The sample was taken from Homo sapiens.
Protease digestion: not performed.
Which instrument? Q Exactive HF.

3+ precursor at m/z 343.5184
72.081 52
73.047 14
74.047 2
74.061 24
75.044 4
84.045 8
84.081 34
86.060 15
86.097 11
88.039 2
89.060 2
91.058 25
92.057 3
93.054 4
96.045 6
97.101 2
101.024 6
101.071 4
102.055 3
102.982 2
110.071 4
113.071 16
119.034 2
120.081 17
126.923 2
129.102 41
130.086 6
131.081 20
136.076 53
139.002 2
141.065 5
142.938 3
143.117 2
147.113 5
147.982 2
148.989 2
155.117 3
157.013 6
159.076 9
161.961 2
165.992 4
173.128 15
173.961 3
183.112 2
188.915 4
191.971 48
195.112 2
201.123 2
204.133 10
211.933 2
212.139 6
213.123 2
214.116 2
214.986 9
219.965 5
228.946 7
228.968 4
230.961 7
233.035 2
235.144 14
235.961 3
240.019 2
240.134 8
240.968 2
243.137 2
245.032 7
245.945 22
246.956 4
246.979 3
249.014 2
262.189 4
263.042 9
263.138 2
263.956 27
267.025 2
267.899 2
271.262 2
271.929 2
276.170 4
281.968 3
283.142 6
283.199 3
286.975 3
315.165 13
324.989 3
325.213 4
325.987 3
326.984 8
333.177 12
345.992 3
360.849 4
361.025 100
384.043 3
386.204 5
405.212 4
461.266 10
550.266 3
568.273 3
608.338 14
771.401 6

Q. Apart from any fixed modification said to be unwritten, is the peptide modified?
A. Negative.

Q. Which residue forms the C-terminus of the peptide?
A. Lysine (K).

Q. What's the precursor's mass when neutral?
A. By the relation M = (m/z − 1.00728) × 3, M is 1027.533 Da.

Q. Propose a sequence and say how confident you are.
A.
  GTVYFKEGK (confidence 0.99)

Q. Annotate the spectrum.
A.
  136.076 immonium Y
  72.081 immonium V
  129.102 y1-H2O
  84.081 immonium K-NH3
  74.061 y1++
  131.081 a2
  120.081 immonium F
  608.338 y5
  315.165 y3-H2O
  333.177 y3
  461.266 y4
  204.133 y2
  159.076 b2
  240.134 b3-H2O
  84.045 immonium E-H2O
  771.401 y6
  130.086 y1-NH3
  147.113 y1
  386.204 y6++
  141.065 b2-H2O
  405.212 int FKE
  550.266 b5-H2O
  568.273 b5
  102.055 immonium E

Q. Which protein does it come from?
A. Peptidyl-prolyl cis-trans isomerase FKBP4 (FKBP4, Q02790), residues 277 to 285.

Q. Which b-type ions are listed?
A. b2 and b5.